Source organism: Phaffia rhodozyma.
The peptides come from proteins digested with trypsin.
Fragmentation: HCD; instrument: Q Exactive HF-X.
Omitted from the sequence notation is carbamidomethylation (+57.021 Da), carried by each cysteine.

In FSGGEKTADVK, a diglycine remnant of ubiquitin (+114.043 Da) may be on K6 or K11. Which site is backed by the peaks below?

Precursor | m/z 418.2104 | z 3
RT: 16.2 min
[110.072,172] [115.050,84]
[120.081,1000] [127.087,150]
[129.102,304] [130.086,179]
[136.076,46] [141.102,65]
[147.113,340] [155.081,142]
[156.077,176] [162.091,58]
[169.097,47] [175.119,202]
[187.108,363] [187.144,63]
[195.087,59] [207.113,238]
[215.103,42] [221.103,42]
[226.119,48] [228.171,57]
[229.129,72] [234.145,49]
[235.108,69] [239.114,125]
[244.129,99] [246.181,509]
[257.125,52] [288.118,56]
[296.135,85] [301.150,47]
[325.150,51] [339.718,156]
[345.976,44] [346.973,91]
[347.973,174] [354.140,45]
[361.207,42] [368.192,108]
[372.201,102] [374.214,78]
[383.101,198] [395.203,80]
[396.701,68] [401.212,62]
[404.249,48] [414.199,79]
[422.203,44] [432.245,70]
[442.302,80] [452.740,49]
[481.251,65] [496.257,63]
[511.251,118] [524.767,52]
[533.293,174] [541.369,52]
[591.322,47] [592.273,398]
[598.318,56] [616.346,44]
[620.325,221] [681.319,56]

FSGGEK[GG]TADVK, with K6 as the site. Placement on K6 fits y1 at 147.113, y2 at 246.181 and y5 at 533.293; placement on K11 does not.

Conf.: 99%
Marked peaks: y1 +K = 147.11; y2 +V = 246.18; y3 +D = 361.21; y4 +A = 432.25; y5 +T = 533.29; y7(2+) +EK[GG] = 452.74; y8(2+) +G = 481.25; b2 +FS = 235.11; y1-H2O = 129.10; y1-NH3 = 130.09; y2-H2O = 228.17; a2 = 207.11; int(TAD) = 288.12; imm(F) = 120.08